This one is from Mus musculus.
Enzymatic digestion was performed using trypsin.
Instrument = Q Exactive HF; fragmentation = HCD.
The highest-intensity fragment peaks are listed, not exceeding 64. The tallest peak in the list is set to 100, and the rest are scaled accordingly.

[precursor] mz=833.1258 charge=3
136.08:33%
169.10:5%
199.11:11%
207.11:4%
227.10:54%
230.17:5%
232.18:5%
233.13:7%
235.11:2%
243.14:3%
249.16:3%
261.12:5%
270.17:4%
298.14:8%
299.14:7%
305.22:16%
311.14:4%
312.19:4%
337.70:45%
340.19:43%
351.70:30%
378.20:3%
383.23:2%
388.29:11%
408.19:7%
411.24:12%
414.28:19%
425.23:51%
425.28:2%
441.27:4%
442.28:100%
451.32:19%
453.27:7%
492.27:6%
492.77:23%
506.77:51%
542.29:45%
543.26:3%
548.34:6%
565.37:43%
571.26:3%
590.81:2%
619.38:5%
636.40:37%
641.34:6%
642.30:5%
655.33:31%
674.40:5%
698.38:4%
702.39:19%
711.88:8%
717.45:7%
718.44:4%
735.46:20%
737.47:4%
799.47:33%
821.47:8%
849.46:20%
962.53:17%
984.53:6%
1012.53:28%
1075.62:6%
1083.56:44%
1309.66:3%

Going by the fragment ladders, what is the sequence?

Precursor record: m/z 833.1258 | charge 3+ | neutral mass 2496.356 Da.

From a start of water plus a proton (19.018), the y ions read from the C-terminal end:
y1 451.32: +432.30 = K(+304.21)
y2 565.37: +114.05 = N
y3 636.40: +71.03 = A
y4 799.47: +163.07 = Y
y5 962.53: +163.06 = Y
y6 1075.62: +113.09 = L/I
Beyond the last y ion, up to the whole peptide (MH+): 1421.74 = a gap that this step does not resolve

b fragments, read from the N-terminus, starting with one proton (1.007):
b1 442.28: +441.27 = H with the terminal +304.21
b3 702.39: +260.11 = maybe L/I + M(+15.99), or P + Y; order not shown
b4 849.46: +147.07 = F
b5 1012.53: +163.07 = Y
b6 1083.56: +71.03 = A
b8 1309.66: +226.10 = maybe E + P; order not shown

Joining the ladders at b 1309.66 and y 1075.62: 113.09 = L/I

Combined: (tmtpro)-H<gap 260.11>FYA<gap 226.10>LLYYANK(tmtpro). These steps give only the mass of each gap. Mass does not tell L from I, so L stands for either.

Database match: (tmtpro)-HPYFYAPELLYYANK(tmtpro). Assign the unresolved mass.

260.11 = PY (calculated 260.116)
226.10 = PE (calculated 226.095)
The whole peptide comes to 2496.334 Da, against 2496.356 measured.

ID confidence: very strong
Marked peaks:
442.28	b1
227.10	internal PE
506.77	b5++
425.23	b4++
542.29	b6++
1083.56	b6
340.19	internal PEL
565.37	y2
636.40	y3
799.47	y4
136.08	Y immonium
655.33	b8++
351.70	b3++
1012.53	b5
849.46	b4
414.28	a1
451.32	y1
702.39	b3
962.53	y5
305.22	tag ion
199.11	internal PE-CO
298.14	internal APE
821.47	a4
711.88	b9++
233.13	internal PY-CO
408.19	internal PYF
453.27	internal PELL
1075.62	y6
984.53	a5
548.34	y2-NH3
261.12	internal PY
642.30	internal PYFYA
674.40	a3
619.38	y3-NH3
169.10	internal AP
311.14	internal YF
270.17	b2++
207.11	internal YA-CO
243.14	internal EL
571.26	internal PYFY
1309.66	b8
590.81	b7++
235.11	internal YA